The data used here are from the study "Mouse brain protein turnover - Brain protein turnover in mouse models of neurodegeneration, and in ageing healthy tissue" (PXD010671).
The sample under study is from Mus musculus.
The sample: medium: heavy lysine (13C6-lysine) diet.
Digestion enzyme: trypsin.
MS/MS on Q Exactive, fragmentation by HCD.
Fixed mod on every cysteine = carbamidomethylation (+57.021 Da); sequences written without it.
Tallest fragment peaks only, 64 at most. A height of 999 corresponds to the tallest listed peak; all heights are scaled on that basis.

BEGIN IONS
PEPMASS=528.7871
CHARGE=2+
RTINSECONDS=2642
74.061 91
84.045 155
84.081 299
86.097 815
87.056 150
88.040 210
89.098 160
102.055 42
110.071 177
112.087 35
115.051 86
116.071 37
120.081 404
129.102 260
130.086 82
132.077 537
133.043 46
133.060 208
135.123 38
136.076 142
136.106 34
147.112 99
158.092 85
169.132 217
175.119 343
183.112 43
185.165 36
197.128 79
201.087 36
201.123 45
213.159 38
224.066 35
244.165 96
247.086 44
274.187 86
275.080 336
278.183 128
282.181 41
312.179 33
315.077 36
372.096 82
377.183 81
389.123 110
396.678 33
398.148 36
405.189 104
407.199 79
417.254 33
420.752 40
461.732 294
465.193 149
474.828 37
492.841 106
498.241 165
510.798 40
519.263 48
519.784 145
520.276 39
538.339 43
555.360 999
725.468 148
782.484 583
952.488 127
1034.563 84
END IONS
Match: NCGGIPALVR
Est. probability: 99%
Other contenders: none
Molecular formula: C44H77N15O13S; Calculated mass: 1055.5546 Da; Precursor mass error: +4.8 ppm; Share of listed intensity explained: 47%; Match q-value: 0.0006; Source protein: Catenin delta-2 (Ctnnd2, O35927); Protein's organism: Mus musculus; Measured neutral mass: 1055.560 Da
Labelled peaks:
555.360 → y5+
86.097 → Imm-L/I
782.484 → y8+
175.119 → y1+
275.080 → b2+
87.056 → a1+
725.468 → y7+
519.784 → parent-H2O++
278.183 → y5++
389.123 → b4+
115.051 → int GG
274.187 → y2+
158.092 → y1-NH3+
372.096 → b4-NH3+
133.043 → Imm-C(cam)
247.086 → a2+
538.339 → y5-NH3+
282.181 → int IPA
213.159 → int LV
315.077 → b3-NH3+
185.165 → int LV-CO
112.087 → Imm-R-NH3